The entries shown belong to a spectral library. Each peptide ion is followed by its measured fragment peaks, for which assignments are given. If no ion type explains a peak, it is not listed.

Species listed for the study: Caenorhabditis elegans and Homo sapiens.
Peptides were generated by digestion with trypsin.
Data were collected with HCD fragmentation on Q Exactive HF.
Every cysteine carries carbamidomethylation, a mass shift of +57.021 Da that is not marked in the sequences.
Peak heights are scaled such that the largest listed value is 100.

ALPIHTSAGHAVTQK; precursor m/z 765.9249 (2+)
110.0717	55	Imm-H
129.1024	24	y1-H2O
147.1128	24	y1
157.1338	36	a2
183.1495	44	LP-CO internal
185.1287	25	b2
211.1438	22	LP internal
230.1135	18	TQ internal
239.1136	16	HT internal
257.1610	11	y2-H2O
258.1445	24	y2-NH3
275.1718	15	y2
282.1812	42	b3
348.2027	28	PIH internal
376.2193	61	y3
475.2885	17	y4
504.3298	11	a5
528.7824	13	b11 2+
532.3267	12	b5
546.3271	13	y5
559.7889	58	y11-H2O 2+
568.7947	95	y11 2+
664.8579	37	y13-H2O 2+
673.8637	100	y13 2+
740.4084	18	y7
811.4453	17	y8
898.4772	46	y9
999.5236	62	y10
1136.5828	47	y11
1346.7100	13	y13
Reliability: high, 99%

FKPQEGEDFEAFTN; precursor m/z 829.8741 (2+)
120.0812	100	Imm-F
133.0611	42	y1
191.1181	6	AF-CO internal
201.0876	6	EA internal
216.0986	14	y2-H2O
217.0821	28	y2-NH3
219.1135	7	AF internal
221.1287	13	FT-CO internal
226.1194	22	PQ internal
234.1088	75	y2
249.1238	24	FT internal
276.1716	18	b2
277.1189	6	FE internal
320.1609	8	AFT internal
355.1612	20	PQE internal
363.1669	11	y3-H2O
381.1783	8	y3
412.1842	6	PQEG internal
434.2038	6	y4-H2O
541.2258	15	PQEGE internal
656.2543	25	PQEGED internal
931.4119	10	b8
1078.4867	8	b9
1207.5345	10	b10
1278.5673	23	b11
Reliability: high, 99%

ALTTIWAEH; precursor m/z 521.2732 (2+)
74.0607	8	Imm-T
84.0451	11	Imm-E-H2O
86.0971	100	Imm-L/I
110.0718	23	Imm-H
156.0770	56	y1
157.1338	70	a2
159.0921	9	Imm-W
185.0923	9	TT-H2O internal
185.1287	32	b2
187.1440	9	LT-CO internal
203.1025	7	TT internal
215.1394	7	LT internal
230.1298	9	WA-CO internal
258.1242	8	WA internal
267.1094	16	y2-H2O
285.1188	14	y2
356.1571	20	y3
542.2360	24	y4
655.3239	10	y5
Reliability: high, 99%